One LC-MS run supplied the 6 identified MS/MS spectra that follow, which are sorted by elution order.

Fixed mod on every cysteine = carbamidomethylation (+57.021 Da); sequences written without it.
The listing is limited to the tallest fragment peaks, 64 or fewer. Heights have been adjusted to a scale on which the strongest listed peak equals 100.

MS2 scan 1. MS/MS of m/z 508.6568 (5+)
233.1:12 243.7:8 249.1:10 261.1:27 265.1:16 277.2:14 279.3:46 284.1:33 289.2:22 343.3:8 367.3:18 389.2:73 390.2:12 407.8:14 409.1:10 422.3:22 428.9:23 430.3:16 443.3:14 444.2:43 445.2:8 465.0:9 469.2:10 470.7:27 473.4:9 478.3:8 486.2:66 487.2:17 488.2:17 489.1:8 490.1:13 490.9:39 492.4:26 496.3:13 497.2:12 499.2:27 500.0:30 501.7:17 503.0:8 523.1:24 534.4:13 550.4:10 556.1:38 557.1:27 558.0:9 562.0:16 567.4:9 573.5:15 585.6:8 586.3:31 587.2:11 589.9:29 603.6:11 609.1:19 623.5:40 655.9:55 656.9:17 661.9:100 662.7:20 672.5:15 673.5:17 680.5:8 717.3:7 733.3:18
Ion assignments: y(2) +NR = 289.2; y(14)^3 = 556.1; y(16)^3 +TT = 623.5; y(17)^3 +D = 661.9; b(2) +M(ox)I = 261.1; b(3) +Q = 389.2; b(4) +P = 486.2; b(4)^2 = 243.7; b(4)-NH3 = 469.2; a(2) = 233.1; b(3) isotope = 390.2; b(4) isotope = 487.2
Call: M(ox)IQPADTTVIHLSTVHHTHDNR (confidence 90%)
Calculated mass: 2538.2398 Da
Explained intensity: 31%
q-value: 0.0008
Protein match: Glycosyltransferase, group 1 family protein (H641_03727, U1GGB8)
Residues whose order the peaks leave open: M1-I2, V9-D20, N21-R22

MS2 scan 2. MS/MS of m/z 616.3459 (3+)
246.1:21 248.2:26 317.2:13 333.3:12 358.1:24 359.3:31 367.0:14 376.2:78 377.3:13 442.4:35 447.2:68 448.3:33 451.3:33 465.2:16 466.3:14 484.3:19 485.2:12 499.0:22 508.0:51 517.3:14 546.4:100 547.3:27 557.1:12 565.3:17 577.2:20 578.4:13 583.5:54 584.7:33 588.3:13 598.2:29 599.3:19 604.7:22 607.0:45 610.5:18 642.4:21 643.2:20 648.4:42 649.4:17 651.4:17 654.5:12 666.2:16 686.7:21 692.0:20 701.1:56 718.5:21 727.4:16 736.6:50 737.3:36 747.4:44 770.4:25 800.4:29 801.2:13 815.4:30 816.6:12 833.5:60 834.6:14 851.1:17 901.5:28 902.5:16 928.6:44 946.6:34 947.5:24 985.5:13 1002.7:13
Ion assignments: y(2) +TK = 248.2; y(3) +Q = 376.2; y(4) +A = 447.2; y(5) +V = 546.4; y(7) +TA = 718.5; y(8) +D = 833.5; y(9) +L = 946.6; b(9) = 901.5; b(9)^2 = 451.3; b(10)^2 +L = 508.0; b(11)^2 +D = 565.3; b(14)^2 +TAV = 701.1; b(15)^2 +A = 736.6; b(16)^2 +Q = 800.4; b(17)^2 +T = 851.1; y(8)-H2O = 815.4; b(8)-H2O = 770.4; b(9)-H2O^2 = 442.4; b(10)-H2O^2 = 499.0; b(12)-H2O^2 = 607.0; b(13)-H2O^2 = 642.4; b(14)-H2O^2 = 692.0; b(15)-H2O^2 = 727.4; p-H2O^3 = 610.5; y(3) isotope = 377.3; y(5) isotope = 547.3; y(8)-H2O isotope = 816.6; y(8) isotope = 834.6; b(9) isotope = 902.5; y(9) isotope = 947.5
Call: RTLSAGTTLLDTAVAQTK (confidence 90%)
Calculated mass: 1846.0160 Da
Explained intensity: 57%
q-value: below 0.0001
Protein match: Alanine--tRNA ligase (alaS, U1F2J0)
Residues whose order the peaks leave open: R1-L9, T12-A13

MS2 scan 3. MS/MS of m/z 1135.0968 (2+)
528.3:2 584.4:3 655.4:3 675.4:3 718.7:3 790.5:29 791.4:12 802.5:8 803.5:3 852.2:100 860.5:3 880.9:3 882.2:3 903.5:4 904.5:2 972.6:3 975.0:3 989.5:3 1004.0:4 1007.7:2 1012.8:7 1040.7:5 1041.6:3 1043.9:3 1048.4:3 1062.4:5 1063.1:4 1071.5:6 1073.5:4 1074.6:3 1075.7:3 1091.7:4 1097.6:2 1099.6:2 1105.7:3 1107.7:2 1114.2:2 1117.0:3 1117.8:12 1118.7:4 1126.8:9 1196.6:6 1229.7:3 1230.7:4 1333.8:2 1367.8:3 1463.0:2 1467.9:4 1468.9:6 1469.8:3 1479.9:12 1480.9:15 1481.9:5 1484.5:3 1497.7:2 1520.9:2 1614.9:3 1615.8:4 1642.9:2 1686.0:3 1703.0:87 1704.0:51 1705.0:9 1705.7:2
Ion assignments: y(6) = 584.4; y(7) +A = 655.4; y(8) +F = 802.5; y(10) +AV = 972.6; y(11) +T = 1073.5; y(13) +GV = 1229.7; y(15) +IH = 1479.9; b(4) = 528.3; b(5) +F = 675.4; b(6) +D = 790.5; b(7) +I = 903.5; b(8) +H = 1040.7; b(9) +G = 1097.6; b(10) +V = 1196.6; b(13) +TAV = 1467.9; b(14) +F = 1614.9; b(15) +A = 1686.0; b(6) isotope = 791.4; y(8) isotope = 803.5; b(7) isotope = 904.5; b(8) isotope = 1041.6; b(14) isotope = 1615.8
Call: LREEFDIHGVTAVFAGSHGVK (confidence 99%)
Calculated mass: 2268.1651 Da
Explained intensity: 23%
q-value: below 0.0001
Protein match: Glycosyltransferase, group 1 family protein (H641_03727, U1GGB8)
Residues whose order the peaks leave open: L1-E4, A12-V13, G16-K21

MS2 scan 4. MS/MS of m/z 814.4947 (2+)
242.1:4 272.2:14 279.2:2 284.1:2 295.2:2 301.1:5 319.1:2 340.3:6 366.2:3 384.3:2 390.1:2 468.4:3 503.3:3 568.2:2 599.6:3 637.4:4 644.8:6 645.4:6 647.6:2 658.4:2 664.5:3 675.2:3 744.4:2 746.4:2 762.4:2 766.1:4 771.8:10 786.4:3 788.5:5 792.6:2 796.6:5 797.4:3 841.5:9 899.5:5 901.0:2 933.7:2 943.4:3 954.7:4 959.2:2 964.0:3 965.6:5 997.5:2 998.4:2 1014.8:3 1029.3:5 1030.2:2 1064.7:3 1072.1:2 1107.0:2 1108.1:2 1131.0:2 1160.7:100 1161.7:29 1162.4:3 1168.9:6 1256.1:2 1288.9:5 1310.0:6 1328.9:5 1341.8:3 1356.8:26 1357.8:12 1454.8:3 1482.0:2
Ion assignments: y(5) = 503.3; y(11) = 1160.7; y(12) +K = 1288.9; b(3) +LLL = 340.3; b(4) +K = 468.4; b(6) +PV = 664.5; b(12) = 1310.0; b(14) +GD = 1482.0; b(6)-NH3 = 647.6; y(11) isotope = 1161.7
Call: LLLKPVSFQVIAGDK (confidence 99%)
Calculated mass: 1626.9709 Da
Explained intensity: 42%
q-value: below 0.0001
Protein match: ABC transporter (L860_05250, A0A9X5LTT7)
Residues whose order the peaks leave open: P5-V6, S7-V10, I11-A12, G13-D14

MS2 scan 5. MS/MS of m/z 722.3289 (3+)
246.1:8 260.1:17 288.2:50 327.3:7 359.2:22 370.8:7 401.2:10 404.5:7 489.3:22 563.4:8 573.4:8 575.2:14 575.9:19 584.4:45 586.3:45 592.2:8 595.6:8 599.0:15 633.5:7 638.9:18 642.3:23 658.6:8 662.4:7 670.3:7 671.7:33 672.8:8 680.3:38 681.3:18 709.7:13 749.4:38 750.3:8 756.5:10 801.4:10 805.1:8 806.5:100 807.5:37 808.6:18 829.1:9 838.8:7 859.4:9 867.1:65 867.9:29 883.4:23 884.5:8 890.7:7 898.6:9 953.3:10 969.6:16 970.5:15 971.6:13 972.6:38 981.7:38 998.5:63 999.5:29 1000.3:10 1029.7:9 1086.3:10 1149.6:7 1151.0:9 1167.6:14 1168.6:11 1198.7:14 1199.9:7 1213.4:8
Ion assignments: y(4) = 489.3; y(6) +EM = 749.4; y(7) +G = 806.5; y(8) +Y = 969.6; y(10) +PT = 1167.6; y(10)^2 = 584.4; y(11)^2 +D = 642.3; b(7) = 883.4; b(8) +D = 998.5; b(10)^2 +PT = 599.0; b(11)^2 +Y = 680.3; b(14)^2 +GEM = 838.8; b(16)^2 +WV = 981.7; y(10)-H2O = 1149.6; b(16)-H2O^2 = 972.6; y(6) isotope = 750.3; y(7) isotope = 807.5; b(7) isotope = 884.5; b(8) isotope = 999.5; y(10) isotope = 1168.6
Call: TDREFYADPTYGEMWVGK (confidence 90%)
Calculated mass: 2163.9572 Da
Explained intensity: 48%
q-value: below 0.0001
Residues whose order the peaks leave open: T1-A7, P9-T10, E13-M14, W15-V16, G17-K18

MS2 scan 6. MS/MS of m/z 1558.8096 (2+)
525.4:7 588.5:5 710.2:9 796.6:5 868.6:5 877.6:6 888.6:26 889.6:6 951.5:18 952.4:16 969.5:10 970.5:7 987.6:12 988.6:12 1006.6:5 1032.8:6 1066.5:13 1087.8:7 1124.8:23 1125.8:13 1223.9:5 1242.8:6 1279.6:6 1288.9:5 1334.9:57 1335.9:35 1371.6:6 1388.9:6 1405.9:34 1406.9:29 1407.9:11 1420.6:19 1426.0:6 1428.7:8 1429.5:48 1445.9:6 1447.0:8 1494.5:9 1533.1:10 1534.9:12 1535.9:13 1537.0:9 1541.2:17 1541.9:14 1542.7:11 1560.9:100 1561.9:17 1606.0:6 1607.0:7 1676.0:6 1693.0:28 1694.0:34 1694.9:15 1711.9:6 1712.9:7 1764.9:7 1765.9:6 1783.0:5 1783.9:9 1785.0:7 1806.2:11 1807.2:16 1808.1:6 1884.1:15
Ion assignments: y(5) = 588.5; y(8) +SNV = 888.6; y(10) +HV = 1124.8; y(12) +PI = 1334.9; y(13) +A = 1405.9; y(14) +E = 1534.9; y(15) +A = 1606.0; y(16) +S = 1693.0; y(17) +I = 1806.2; y(25)^2 = 1223.9; y(30)^2 = 1494.5; b(10) = 987.6; b(18) = 1711.9; b(19) +A = 1783.0; y(13)-NH3 = 1388.9; y(16)-NH3 = 1676.0; b(5)-H2O = 525.4; b(7)-H2O = 710.2; b(9)-H2O = 868.6; b(10)-H2O = 969.5; b(11)-H2O = 1066.5; b(18)-H2O = 1694.0; b(19)-H2O = 1764.9; y(8) isotope = 889.6; y(10) isotope = 1125.8; y(12) isotope = 1335.9; y(13) isotope = 1406.9; y(14) isotope = 1535.9; y(15) isotope = 1607.0; b(18)-H2O isotope = 1694.9; b(18) isotope = 1712.9
Call: EMPNAQGGTTPGGIISAEAPIHVSNVQLVTK (confidence 90%)
Calculated mass: 3115.5972 Da
Explained intensity: 51%
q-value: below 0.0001
Protein match: Large ribosomal subunit protein uL24 (rplX, U1F7Y2)
Residues whose order the peaks leave open: M2-Q6, G7-T10, P11-I14, P20-I21, H22-V23, S24-V26, Q27-K31

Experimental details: Organism of origin: Cutibacterium granulosum DSM 20700. Proteins were subjected to digestion with trypsin. Run on Orbitrap Fusion Lumos, fragmented with CID. Fragments were measured at unit resolution, so match them within 0.5 m/z.